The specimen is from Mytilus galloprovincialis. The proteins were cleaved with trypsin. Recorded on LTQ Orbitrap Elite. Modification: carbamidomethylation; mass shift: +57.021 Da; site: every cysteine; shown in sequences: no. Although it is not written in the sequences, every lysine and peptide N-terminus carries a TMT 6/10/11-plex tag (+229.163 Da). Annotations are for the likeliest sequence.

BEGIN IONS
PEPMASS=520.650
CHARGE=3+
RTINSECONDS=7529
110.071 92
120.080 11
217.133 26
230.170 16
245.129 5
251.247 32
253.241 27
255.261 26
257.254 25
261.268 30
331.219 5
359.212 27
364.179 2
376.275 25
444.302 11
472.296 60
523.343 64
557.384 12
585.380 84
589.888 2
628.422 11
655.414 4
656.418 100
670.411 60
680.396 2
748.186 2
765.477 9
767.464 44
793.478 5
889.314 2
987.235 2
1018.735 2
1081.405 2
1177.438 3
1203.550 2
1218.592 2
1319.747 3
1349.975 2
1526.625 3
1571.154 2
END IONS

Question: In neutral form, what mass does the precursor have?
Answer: From (m/z − 1.00728) × 3 we get 1558.928 Da.

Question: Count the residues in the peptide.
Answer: Residue count: 9.

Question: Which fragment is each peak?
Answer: y1 376.275; y2 523.343; y3 670.411; y4 767.464; b1 359.212; b2 472.296; b3 585.380; b4 656.418; b5 793.478; a1 331.219; a2 444.302; a3 557.384; a4 628.422; a5 765.477; internal PF-CO 217.133; internal PF 245.129; Imm-H 110.071; Imm-F 120.080; tag ion 230.170

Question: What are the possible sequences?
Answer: EIIAHPFFK
Chance of being right: 99%

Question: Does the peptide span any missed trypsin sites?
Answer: No.

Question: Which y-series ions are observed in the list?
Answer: y1, y2, y3 and y4.